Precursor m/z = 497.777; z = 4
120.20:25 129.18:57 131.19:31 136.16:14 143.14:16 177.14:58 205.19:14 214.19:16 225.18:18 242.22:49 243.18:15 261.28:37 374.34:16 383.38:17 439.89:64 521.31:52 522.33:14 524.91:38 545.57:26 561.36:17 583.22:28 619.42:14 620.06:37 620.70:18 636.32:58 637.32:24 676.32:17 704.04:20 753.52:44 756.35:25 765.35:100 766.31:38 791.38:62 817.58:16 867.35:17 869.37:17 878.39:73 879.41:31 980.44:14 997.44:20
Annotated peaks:
521.31,y4
261.28,y4^2+
636.32,y5
765.35,y6
383.38,y6^2+
878.39,y7
439.89,y7^2+
524.91,y9^2+
704.04,y12^2+
753.52,y13^2+
817.58,y14^2+
545.57,y14^3+
583.22,y15^3+
997.44,b9
225.18,b2-17
980.44,b9-17
214.19,a2
242.22,b4^2+ or b2
120.20,Imm-F
522.33,y4 isotope
637.32,y5 isotope
766.31,y6 isotope
879.41,y7 isotope
Candidates, best first: {"LQIKVNDEGIIEDARFK": "99%"}
Mods: none; Elemental formula: C88H146N24O28; Calculated mass: 1987.0738 Da; Bonds covered: 10 of 16; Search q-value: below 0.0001; Precursor neutral mass: 1987.079 Da; Stretches of unproven order: L1-Q2, N6-E8, A14-K17

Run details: The peptides result from digestion with trypsin. Instrument used: Orbitrap Fusion. Fragmentation used: HCD. Low-resolution MS/MS; allow 0.5 m/z on fragment masses.